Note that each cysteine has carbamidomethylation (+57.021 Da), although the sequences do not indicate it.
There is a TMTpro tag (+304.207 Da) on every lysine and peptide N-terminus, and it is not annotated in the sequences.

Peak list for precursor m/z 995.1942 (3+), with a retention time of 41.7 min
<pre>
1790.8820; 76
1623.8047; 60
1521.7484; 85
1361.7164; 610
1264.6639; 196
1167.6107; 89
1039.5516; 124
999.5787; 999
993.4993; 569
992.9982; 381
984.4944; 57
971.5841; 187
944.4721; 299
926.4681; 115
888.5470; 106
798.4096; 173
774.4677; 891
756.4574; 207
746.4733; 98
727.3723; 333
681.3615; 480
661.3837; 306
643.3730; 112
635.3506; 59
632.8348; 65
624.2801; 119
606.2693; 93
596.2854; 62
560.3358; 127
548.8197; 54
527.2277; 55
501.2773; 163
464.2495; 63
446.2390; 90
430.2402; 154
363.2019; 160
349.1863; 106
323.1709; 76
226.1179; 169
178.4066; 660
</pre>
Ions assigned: {"y4": 430.2402, "y5 +A": 501.2773, "y7 +PE": 727.3723, "y8 +A": 798.4096, "y9 +Q": 926.4681, "y10 +L": 1039.5516, "y12 +GA": 1167.6107, "y13 +P": 1264.6639, "y13(2+)": 632.8348, "y14 +P": 1361.7164, "y14(2+)": 681.3615, "y15 +C": 1521.7484, "y18 +PAT": 1790.8820, "y19(2+) +P": 944.4721, "y20(2+) +P": 992.9982, "b3 +PGT": 560.3358, "b4 +T": 661.3837, "b5 +L": 774.4677, "b7 +PQ": 999.5787, "b4-H2O": 643.3730, "b5-H2O": 756.4574, "a5": 746.4733, "a7": 971.5841, "int. PQ": 226.1179, "int. PQP": 323.1709, "int. PPPA": 363.2019, "int. PPPAT": 464.2495, "int. PPATC": 527.2277, "int. PPPATC": 624.2801, "y20(2+) M+1": 993.4993}
Candidate: PGTTLPQPPPATCPPGALQAPEAPASR [99%]
Mods: only the fixed ones
Formula: C125[13C]7H212N34[15N]2O40S
Explained intensity: 85%
Cleavages seen: 16 of 26
Organism: Homo sapiens

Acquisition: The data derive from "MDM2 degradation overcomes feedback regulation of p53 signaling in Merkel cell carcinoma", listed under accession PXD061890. This sample is of Homo sapiens origin. The digestion used trypsin. MS2 spectra: HCD, acquired on Orbitrap Fusion Lumos.